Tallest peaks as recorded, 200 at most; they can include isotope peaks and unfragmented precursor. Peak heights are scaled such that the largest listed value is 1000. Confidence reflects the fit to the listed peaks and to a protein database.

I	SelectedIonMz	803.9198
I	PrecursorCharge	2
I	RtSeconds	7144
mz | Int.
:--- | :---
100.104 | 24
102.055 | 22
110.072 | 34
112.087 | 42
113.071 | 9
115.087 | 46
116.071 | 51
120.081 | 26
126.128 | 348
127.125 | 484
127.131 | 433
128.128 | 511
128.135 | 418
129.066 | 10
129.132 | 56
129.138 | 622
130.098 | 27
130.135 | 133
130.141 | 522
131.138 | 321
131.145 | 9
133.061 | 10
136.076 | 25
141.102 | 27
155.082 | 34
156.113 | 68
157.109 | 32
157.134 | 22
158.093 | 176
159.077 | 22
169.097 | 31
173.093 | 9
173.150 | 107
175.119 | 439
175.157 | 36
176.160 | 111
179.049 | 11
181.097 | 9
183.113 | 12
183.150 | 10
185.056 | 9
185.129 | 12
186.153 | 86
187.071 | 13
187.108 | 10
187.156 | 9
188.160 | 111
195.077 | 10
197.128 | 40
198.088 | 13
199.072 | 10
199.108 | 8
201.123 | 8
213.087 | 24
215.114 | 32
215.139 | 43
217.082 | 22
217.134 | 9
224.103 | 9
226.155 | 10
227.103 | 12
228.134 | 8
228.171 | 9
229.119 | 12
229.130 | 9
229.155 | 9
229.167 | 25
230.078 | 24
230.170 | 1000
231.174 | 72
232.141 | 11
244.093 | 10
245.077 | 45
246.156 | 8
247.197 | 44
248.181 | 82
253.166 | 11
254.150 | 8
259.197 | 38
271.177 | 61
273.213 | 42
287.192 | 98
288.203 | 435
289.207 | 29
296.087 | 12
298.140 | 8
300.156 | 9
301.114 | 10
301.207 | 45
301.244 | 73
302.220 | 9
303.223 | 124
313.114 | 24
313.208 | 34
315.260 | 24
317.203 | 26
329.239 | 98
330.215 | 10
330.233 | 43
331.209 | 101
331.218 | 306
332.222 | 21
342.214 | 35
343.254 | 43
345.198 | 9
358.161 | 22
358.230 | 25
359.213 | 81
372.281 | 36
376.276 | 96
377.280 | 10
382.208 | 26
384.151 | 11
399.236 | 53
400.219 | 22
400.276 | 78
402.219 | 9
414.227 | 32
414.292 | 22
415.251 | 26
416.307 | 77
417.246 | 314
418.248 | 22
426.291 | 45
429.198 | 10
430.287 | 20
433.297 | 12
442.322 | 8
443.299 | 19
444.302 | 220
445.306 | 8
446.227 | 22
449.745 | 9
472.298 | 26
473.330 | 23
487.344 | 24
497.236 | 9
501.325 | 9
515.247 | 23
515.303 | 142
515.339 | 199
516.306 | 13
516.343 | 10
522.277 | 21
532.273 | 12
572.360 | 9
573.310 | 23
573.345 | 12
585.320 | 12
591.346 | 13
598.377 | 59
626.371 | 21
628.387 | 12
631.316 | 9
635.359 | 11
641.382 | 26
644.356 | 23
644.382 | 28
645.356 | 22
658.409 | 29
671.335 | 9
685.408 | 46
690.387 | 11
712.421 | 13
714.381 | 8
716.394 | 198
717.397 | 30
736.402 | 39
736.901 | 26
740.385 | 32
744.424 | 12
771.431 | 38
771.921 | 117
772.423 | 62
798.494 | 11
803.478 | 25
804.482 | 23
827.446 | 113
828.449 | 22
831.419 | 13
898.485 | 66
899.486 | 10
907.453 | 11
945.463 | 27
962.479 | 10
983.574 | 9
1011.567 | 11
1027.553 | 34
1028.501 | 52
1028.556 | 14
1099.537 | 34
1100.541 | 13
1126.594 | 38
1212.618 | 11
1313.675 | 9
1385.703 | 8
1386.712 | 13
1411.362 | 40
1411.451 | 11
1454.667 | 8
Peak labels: 102.055 imm(E), 112.087 imm(R-NH3), 126.128 reporter ion, 127.125 reporter ion, 127.131 reporter ion, 128.128 reporter ion, 128.135 reporter ion, 129.132 reporter ion, 129.138 reporter ion, 130.135 reporter ion, 130.141 reporter ion, 131.138 reporter ion, 131.145 reporter ion, 157.109 y1-H2O, 158.093 y1-NH3, 175.119 y1, 230.170 intact tag, 231.174 intact tag iso1, 271.177 y2-NH3, 288.203 y2, 289.207 y2 iso1, 300.156 internal-DAI, 301.114 internal-NDA, 303.223 a1, 331.218 b1, 332.222 b1 iso1, 358.161 internal-IDE, 399.236 y3-H2O, 400.219 y3-NH3, 416.307 a2, 417.246 y3, 418.248 y3 iso1, 426.291 b2-H2O, 429.198 internal-AIDE, 444.302 b2, 445.306 b2 iso1, 487.344 a3, 515.247 y4-NH3, 515.339 b3, 516.343 b3 iso1, 532.273 y4, 598.377 b4-CH4SO, 712.421 b5-CH4SO, 716.394 y6, 717.397 y6 iso1, 771.921 precursor-CH4SO 2+, 772.423 precursor-CH4SO 2+ iso1, 827.446 b6-CH4SO, 828.449 b6-CH4SO iso1, 831.419 y7, 898.485 b7-CH4SO, 899.486 b7-CH4SO iso1, 945.463 y8, 962.479 b7, 1011.567 b8-CH4SO, 1028.501 y9-CH4SO, 1099.537 y10-CH4SO, 1100.541 y10-CH4SO iso1, 1126.594 b9-CH4SO, 1212.618 y11-CH4SO
Call: (tmt)-TLAM(ox)NDAIDELR
Confidence in the match: 0.99
Also possible: none close
Chemical formula: C64[13C]4H116N17[15N]O24S | Calculated mass: 1605.8235 Da | Bonds covered: 11 of 11 | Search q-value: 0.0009 | Observed mass: 1605.825 Da | Residues whose order the peaks leave open: none

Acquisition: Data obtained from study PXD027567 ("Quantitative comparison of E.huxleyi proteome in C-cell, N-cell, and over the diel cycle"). Species of origin: Emiliania huxleyi. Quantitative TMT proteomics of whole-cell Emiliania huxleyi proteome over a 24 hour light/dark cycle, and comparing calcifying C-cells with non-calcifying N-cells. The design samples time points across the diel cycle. Protease: trypsin. The fragmentation method was HCD, and the measurements were made on Q Exactive HF.